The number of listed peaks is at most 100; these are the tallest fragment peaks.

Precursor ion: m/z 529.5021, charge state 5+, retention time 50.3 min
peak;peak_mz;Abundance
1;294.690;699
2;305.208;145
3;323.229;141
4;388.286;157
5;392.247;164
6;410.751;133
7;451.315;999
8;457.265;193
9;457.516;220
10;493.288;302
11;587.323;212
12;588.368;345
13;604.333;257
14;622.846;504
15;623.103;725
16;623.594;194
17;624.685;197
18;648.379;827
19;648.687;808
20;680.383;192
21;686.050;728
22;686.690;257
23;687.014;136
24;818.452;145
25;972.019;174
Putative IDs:
- [TMTpro]-STLPDADREREAILAIHK[TMTpro] (good)
Modifications: a TMTpro tag on the N-terminus and a TMTpro tag on K18
Calculated mass: 2642.5001 Da
Mass error: -9.8 ppm
Matched intensity: 40%
Backbone bonds with an ion: 6 of 17
Stretches of unproven order: L3-D5, A6-A15
Ion assignments:
y2(2+) 294.690
b1 392.247
y1 451.315
b2 493.288
y2 588.368
b16(3+) 686.050
b5 818.452
b15(2+) 972.019

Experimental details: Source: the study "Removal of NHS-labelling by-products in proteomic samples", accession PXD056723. Species listed for the study: Homo sapiens and Bos taurus. Sample details: strain: Expi293; material: cell line tryptic peptides; treatment: Tris quench. Proteolysis: trypsin. Setup: Orbitrap Ascend, HCD.